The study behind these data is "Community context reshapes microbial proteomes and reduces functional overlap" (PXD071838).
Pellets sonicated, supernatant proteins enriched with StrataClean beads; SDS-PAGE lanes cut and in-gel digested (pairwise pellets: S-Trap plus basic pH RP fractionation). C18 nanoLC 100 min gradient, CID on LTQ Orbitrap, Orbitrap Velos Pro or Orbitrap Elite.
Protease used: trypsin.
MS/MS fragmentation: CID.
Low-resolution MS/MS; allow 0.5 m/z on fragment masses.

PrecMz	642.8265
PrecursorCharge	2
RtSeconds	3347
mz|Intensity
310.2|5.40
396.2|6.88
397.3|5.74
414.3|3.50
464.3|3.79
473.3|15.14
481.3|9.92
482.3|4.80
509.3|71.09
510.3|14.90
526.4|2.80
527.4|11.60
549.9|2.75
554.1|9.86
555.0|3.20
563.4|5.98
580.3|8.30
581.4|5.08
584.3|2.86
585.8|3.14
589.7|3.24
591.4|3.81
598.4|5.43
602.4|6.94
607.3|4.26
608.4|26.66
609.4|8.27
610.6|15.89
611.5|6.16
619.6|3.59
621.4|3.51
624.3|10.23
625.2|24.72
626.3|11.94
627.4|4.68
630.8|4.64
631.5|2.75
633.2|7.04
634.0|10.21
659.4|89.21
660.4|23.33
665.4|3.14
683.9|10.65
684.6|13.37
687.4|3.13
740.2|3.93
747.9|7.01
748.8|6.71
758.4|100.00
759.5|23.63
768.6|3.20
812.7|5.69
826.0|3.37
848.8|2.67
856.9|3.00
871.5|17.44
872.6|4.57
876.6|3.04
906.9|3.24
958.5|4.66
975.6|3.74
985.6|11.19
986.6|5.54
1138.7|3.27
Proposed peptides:
1. EGLNIVGEYYK, probability 0.99
Precursor error: -1.0 ppm
Backbone bonds with an ion: 8 of 10
Source protein: Uncharacterized protein (SAMN02745229_03863, A0A1M6F7G9)
Residues: 188-198
Order not shown by the fragments: E1-G2, Y10-K11
Ion assignments: 310.2 y2, 473.3 y3, 602.4 y4, 659.4 y5, 758.4 y6, 871.5 y7, 985.6 y8, 549.9 y9++, 414.3 b4, 527.4 b5, 975.6 b9, 584.3 y4-H2O, 396.2 b4-H2O, 509.3 b5-H2O, 608.4 b6-H2O, 665.4 b7-H2O, 958.5 b9-NH3, 634.0 precursor-H2O++, 660.4 y5 13C, 759.5 y6 13C, 872.6 y7 13C, 986.6 y8 13C